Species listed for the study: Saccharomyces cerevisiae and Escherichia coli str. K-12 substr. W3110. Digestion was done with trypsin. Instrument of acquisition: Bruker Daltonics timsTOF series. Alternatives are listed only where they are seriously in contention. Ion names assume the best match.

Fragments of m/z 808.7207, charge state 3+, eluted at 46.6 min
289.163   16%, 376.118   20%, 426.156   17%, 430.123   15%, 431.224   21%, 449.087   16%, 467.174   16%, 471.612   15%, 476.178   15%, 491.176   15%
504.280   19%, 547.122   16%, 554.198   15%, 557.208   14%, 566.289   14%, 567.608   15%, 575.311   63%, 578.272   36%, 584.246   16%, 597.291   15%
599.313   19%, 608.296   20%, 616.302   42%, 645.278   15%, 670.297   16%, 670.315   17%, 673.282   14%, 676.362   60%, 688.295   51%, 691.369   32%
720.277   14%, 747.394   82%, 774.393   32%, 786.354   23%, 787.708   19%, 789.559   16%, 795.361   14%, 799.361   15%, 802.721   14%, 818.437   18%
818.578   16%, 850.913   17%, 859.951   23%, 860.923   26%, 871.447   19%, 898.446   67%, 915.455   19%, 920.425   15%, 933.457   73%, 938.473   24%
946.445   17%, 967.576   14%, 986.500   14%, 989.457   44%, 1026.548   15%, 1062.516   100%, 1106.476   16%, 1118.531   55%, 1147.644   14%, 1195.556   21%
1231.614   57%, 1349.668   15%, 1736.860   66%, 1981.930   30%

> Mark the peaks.
504.280	y4
575.311	y5
676.362	y6
747.394	y7
818.437	y8
933.457	y9
1062.516	y10
1736.860	y16
688.295	b7
898.446	b9
1118.531	b11
1231.614	b12
915.455	y9-H2O
989.457	y18-H2O²⁺
670.297	b7-H2O
802.721	prec-H2O³⁺
376.118	int. MED

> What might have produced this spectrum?
ISGNGC[Carbamidomethyl]VPIYGLMEDAATAEISR
Match probability: 99%

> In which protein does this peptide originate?
Malate synthase A (aceB, P08997, Escherichia coli), residues 433 to 455.